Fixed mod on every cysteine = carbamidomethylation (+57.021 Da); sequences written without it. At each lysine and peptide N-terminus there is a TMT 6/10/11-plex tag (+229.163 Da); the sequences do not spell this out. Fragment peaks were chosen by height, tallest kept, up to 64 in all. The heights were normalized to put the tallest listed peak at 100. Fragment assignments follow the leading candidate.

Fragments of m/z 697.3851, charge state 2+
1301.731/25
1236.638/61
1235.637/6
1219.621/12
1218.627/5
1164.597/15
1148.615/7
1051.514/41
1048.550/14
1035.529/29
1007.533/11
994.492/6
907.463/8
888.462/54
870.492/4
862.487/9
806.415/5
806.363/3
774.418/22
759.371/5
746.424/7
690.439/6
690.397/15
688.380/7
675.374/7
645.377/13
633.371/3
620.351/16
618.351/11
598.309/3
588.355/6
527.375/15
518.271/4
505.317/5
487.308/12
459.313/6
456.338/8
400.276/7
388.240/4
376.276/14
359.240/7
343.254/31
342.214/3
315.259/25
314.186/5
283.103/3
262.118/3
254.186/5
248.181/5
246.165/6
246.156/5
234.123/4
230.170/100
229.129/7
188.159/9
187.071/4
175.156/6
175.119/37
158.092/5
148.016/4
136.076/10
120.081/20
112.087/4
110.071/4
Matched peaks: 112.087 [immonium R-NH3], 120.081 [immonium F], 158.092 [y1-NH3], 175.119 [y1], 187.071 [int. GE], 229.129 [y2-NH3], 230.170 [cleaved tag], 234.123 [int. NF-CO], 246.156 [y2], 262.118 [int. NF], 315.259 [a1], 342.214 [y3-NH3], 343.254 [b1], 359.240 [y3], 400.276 [b2], 459.313 [a3], 487.308 [b3], 588.355 [b4], 620.351 [y5], 645.377 [b5], 688.380 [precursor-H2O++], 746.424 [a6], 774.418 [b6], 806.415 [y7], 888.462 [b7], 907.463 [y8], 994.492 [y9], 1007.533 [a8], 1035.529 [b8], 1051.514 [y10], 1148.615 [b9]
What it could be: {"LGSTGENFLAR": "99%"}
Theoretical neutral mass: 1392.7564 Da
Precursor mass error: -0.6 ppm
Intensity explained: 62%
Cleavages seen: 10 of 10
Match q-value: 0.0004
Organism: Mus musculus
Measured neutral mass: 1392.756 Da
Stretches of unproven order: none

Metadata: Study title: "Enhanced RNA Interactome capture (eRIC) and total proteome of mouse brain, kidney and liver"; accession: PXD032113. The sample material stems from Mus musculus. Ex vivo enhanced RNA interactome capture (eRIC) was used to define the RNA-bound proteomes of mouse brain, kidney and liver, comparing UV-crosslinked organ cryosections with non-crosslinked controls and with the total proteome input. The enzyme used for digestion was trypsin. Source instrument: Orbitrap Fusion Lumos.